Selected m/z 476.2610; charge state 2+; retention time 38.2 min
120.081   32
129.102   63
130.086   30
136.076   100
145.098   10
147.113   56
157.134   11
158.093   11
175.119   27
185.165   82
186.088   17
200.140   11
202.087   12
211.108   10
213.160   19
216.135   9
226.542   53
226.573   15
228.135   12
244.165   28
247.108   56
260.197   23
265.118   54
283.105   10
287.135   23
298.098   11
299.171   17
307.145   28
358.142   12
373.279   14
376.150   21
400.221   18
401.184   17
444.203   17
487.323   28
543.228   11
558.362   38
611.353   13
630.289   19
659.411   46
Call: EYTANLLK (0.99)
Modifications: none
Formula: C43H70N10O14
Explained intensity: 56%
Bonds covered: 6 of 7
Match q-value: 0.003
Identified fragments: 136.076 = immonium Y; 129.102 = y(1)-H2O; 147.113 = y(1); 265.118 = a(2); 659.411 = y(6); 558.362 = y(5); 130.086 = y(1)-NH3; 244.165 = y(4)²⁺; 487.323 = y(4); 287.135 = internal TAN; 260.197 = y(2); 376.150 = b(3)-H2O; 400.221 = internal TANL; 186.088 = internal AN; 299.171 = internal ANL; 373.279 = y(3); 228.135 = internal NL; 200.140 = internal NL-CO; 158.093 = internal AN-CO

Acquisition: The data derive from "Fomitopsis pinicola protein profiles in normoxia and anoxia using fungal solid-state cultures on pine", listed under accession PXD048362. Sample species: Fomitopsis pinicola. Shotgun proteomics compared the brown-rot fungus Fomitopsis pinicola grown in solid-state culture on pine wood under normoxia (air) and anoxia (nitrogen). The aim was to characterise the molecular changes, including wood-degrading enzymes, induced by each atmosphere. The proteins had been digested by trypsin. Data acquired on Orbitrap Exploris 480.